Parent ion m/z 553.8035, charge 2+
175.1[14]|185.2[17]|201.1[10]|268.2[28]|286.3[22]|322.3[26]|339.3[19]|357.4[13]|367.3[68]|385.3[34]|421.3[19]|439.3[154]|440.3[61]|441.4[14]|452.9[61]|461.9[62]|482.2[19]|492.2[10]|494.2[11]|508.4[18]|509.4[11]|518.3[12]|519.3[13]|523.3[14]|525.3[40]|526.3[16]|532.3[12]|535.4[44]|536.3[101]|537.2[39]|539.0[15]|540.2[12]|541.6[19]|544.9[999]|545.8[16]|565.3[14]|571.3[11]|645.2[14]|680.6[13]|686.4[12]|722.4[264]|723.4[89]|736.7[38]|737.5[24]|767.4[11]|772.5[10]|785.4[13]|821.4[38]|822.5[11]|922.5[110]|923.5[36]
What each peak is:
ion	m/z
y2+ +FR	322.3
y4+ +N[Deamidated]V	536.3
y5+ +W	722.4
y6+ +V	821.4
y7+ +T	922.5
y7++	461.9
b3+ +LAT	286.3
b4+ +V	385.3
y7-H2O++	452.9
b3-H2O+	268.2
b4-H2O+	367.3
prec-H2O++	544.9
y4+ 13C	537.2
y5+ 13C	723.4
y6+ 13C	822.5
y7+ 13C	923.5
Peptide: LATVWN[Deamidated]VFR [0.99]
Calculated monoisotopic mass: 1105.5920 Da
Bond coverage: 5 of 8
Neutral mass: 1105.592 Da

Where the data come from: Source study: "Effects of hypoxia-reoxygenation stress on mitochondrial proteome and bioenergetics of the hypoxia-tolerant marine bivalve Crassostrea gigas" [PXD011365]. Species sampled: Magallana gigas. The sample: material: gill mitochondria; extract: phosphoprotein-enriched mitochondrial proteins. enzyme=trypsin. Fragmented using CID. Fragment tolerance: 0.5 m/z.